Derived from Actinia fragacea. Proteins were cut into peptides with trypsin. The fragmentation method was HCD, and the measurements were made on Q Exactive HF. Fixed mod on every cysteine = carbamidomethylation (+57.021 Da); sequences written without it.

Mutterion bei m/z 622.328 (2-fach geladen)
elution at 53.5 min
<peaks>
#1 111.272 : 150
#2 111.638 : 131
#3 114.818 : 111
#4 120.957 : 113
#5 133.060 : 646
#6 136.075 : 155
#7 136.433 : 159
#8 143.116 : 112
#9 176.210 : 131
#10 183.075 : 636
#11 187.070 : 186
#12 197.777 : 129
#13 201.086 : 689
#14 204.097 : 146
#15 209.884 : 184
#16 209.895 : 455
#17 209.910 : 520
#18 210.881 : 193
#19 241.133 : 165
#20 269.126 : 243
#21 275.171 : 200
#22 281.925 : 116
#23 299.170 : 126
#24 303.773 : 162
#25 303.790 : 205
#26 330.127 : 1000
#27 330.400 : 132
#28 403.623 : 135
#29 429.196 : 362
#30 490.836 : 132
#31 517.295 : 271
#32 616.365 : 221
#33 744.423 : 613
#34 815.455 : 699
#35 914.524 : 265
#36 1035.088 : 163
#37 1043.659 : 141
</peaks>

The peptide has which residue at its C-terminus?
Lysine (K).

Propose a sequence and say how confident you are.
1. (ac)-SAEVAGAVIEGAK (confidence 99%)

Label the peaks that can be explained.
{"275.171": "y3", "517.295": "y5", "616.365": "y6", "744.423": "y8", "815.455": "y9", "914.524": "y10", "201.086": "b2", "330.127": "b3", "429.196": "b4", "183.075": "b2-H2O", "187.070": "internal EG", "299.170": "internal VAGA"}